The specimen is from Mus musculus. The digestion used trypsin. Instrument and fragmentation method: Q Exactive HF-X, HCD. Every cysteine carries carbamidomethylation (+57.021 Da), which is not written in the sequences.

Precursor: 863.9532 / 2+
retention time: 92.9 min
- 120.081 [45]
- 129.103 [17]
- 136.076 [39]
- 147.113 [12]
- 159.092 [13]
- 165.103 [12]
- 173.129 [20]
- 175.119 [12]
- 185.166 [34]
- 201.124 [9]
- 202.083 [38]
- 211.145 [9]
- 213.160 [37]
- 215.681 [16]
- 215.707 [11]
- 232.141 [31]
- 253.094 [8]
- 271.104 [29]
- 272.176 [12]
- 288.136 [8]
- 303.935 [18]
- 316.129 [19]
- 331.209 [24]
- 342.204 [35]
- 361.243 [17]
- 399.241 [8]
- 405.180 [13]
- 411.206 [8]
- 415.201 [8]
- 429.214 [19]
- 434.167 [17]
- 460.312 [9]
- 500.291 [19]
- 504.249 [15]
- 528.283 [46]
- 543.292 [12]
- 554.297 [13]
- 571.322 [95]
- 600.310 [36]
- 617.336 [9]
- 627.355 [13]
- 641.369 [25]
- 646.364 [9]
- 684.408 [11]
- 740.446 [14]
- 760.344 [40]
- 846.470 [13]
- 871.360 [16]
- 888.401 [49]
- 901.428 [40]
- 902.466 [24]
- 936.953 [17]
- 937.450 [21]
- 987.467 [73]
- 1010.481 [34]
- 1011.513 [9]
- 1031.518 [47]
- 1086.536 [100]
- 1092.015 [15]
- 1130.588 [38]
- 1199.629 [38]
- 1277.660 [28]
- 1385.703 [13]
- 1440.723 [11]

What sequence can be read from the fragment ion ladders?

The neutral mass is 1725.892 Da for the 2+ precursor at m/z 863.9532.

y ions, from the C-terminus, starting at water plus a proton (19.018):
y1 175.119: +156.101 = R
y2 232.141: +57.022 = G
y3 331.209: +99.068 = V
y5 543.292: +212.083 = maybe D + P; order not shown
y6 600.310: +57.018 = G
y7 760.344: +160.034 = C(+57.02)
y8 888.401: +128.057 = Q
y9 987.467: +99.066 = V
y10 1086.536: +99.069 = V
y11 1199.629: +113.093 = L/I
y12 1385.703: +186.074 = W
Interval from the last y ion to the full peptide (MH+): 341.20 = an open gap

b ladder as read from the N-terminus, with a proton (1.007) as the base:
b2 213.160: +212.153 = maybe L/I + V; order not shown
b3 342.204: +129.044 = E
b4 528.283: +186.079 = W
b5 641.369: +113.086 = L/I

Partial sequence: {212.153}EWLVVQCG{212.083}VGR. Each L may be isoleucine.

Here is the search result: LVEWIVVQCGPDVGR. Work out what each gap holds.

The gap of 212.153 is LV, calculated 212.152.
The gap of 212.083 is PD, calculated 212.080.
Calculated mass 1725.887 Da; observed 1725.892 Da.

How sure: 99%
Ions assigned: 175.119 = y1 +R, 232.141 = y2 +G, 331.209 = y3 +V, 543.292 = y5 +PD, 600.310 = y6 +G, 760.344 = y7 +C, 888.401 = y8 +Q, 987.467 = y9 +V, 1086.536 = y10 +V, 1199.629 = y11 +I, 1385.703 = y12 +W, 213.160 = b2 +LV, 342.204 = b3 +E, 528.283 = b4 +W, 641.369 = b5 +I, 429.214 = y4-NH3, 185.166 = a2, 500.291 = a4, 288.136 = int. EW-CO, 316.129 = int. EW, 399.241 = int. WIV, 415.201 = int. VEW, 159.092 = imm(W)